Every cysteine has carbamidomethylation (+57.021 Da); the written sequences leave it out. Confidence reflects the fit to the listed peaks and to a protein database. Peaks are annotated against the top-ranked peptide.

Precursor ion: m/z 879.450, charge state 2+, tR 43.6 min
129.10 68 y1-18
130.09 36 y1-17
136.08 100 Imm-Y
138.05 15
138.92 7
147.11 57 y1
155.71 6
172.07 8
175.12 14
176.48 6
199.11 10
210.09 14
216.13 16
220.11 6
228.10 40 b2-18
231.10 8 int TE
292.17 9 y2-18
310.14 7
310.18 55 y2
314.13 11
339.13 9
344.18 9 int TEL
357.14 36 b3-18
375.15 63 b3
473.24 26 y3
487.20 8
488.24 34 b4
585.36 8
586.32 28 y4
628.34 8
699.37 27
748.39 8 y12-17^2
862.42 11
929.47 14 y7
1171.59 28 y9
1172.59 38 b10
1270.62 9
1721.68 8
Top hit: [Carbamyl]-TTELVNKDLDIYYK
Conf.: 0.99
Other candidates: nothing close
Calculated mass: 1756.8883 Da | Explained intensity: 76% | Bond coverage: 8 of 13 | Measured neutral mass: 1756.885 Da

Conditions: Sample species: Homo sapiens. Protein cleavage by trypsin. The technique used to fragment the peptides was HCD.